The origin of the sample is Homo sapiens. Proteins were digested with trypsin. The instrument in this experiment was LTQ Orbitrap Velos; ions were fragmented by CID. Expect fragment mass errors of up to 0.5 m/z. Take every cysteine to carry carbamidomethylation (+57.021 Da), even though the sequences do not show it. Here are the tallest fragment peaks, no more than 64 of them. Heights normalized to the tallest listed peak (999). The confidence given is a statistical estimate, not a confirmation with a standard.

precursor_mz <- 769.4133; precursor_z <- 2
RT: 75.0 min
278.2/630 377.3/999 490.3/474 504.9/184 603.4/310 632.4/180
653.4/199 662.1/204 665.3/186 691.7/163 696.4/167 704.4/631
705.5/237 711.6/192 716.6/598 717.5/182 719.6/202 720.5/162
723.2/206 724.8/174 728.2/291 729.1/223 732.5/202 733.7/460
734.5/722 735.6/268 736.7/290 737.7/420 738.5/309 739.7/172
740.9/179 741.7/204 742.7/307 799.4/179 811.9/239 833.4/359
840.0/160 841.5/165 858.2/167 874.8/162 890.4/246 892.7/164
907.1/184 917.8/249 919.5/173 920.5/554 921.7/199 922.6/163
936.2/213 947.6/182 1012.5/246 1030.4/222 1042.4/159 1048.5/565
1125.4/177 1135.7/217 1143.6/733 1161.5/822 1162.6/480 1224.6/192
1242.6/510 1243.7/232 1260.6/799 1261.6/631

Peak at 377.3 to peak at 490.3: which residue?
The gap is 113.0, which matches leucine or isoleucine (L/I), residue mass 113.1.

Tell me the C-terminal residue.
That is arginine (R).

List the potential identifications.
#1 SVESSQSETLIVPR[Label:13C(6)] - 99%

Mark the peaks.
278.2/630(y(2)) 377.3/999(y(3)) 490.3/474(y(4)) 504.9/184(unassigned) 603.4/310(y(5)) 632.4/180(unassigned)
653.4/199(unassigned) 662.1/204(unassigned) 665.3/186(unassigned) 691.7/163(unassigned) 696.4/167(unassigned) 704.4/631(y(6))
705.5/237(y(6) isotope) 711.6/192(unassigned) 716.6/598(unassigned) 717.5/182(unassigned) 719.6/202(unassigned) 720.5/162(unassigned)
723.2/206(unassigned) 724.8/174(unassigned) 728.2/291(unassigned) 729.1/223(unassigned) 732.5/202(unassigned) 733.7/460(unassigned)
734.5/722(unassigned) 735.6/268(unassigned) 736.7/290(unassigned) 737.7/420(unassigned) 738.5/309(unassigned) 739.7/172(unassigned)
740.9/179(unassigned) 741.7/204(unassigned) 742.7/307(unassigned) 799.4/179(unassigned) 811.9/239(unassigned) 833.4/359(y(7))
840.0/160(unassigned) 841.5/165(unassigned) 858.2/167(unassigned) 874.8/162(unassigned) 890.4/246(unassigned) 892.7/164(unassigned)
907.1/184(unassigned) 917.8/249(unassigned) 919.5/173(unassigned) 920.5/554(y(8)) 921.7/199(y(8) isotope) 922.6/163(unassigned)
936.2/213(unassigned) 947.6/182(unassigned) 1012.5/246(unassigned) 1030.4/222(b(10)-H2O) 1042.4/159(unassigned) 1048.5/565(y(9) or b(10))
1125.4/177(unassigned) 1135.7/217(y(10)) 1143.6/733(unassigned) 1161.5/822(b(11)) 1162.6/480(b(11) isotope) 1224.6/192(unassigned)
1242.6/510(b(12)-H2O) 1243.7/232(b(12)-H2O isotope) 1260.6/799(b(12)) 1261.6/631(b(12) isotope)

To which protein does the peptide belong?
Golgin subfamily A member 4 (GOLGA4, Q13439), residues 1697 to 1710.

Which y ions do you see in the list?
y2, y3, y4, y5, y6, y7, y8 and y10.

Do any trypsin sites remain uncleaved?
No.